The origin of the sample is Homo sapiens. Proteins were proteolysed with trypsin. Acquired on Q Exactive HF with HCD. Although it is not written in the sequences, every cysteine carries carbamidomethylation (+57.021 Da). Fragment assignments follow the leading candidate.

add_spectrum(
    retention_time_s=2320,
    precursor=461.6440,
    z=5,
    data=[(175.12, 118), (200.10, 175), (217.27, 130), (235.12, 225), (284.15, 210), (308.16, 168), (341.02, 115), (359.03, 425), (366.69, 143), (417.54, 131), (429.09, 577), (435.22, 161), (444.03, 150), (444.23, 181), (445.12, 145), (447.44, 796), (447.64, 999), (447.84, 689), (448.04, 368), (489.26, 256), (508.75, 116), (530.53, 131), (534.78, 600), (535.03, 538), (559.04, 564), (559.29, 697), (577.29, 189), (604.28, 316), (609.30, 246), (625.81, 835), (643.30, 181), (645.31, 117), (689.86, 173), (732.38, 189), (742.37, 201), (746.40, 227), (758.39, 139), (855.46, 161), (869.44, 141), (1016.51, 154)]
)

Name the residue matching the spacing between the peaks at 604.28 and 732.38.
A difference of 128.10 is observed; it matches lysine (K), residue mass 128.09.

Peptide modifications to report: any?
No, nothing to report.

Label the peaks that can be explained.
175.12: y1+, 366.69: y5++, 417.54: y9+++, 435.22: y6++, 447.44: y18^5, 447.64: y18^5 isotope, 447.84: y18^5 2nd isotope, 448.04: y18^5 3rd isotope, 489.26: y3+, 508.75: y7++, 577.29: y8++, 604.28: y4+, 625.81: y9++, 643.30: int PSRNGM, 689.86: y10++, 732.38: y5+, 746.40: y11++, 869.44: y6+, 1016.51: y7+

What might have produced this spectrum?
APSRNGMVLKPHFHKDWQR
Certainty: confident, 99%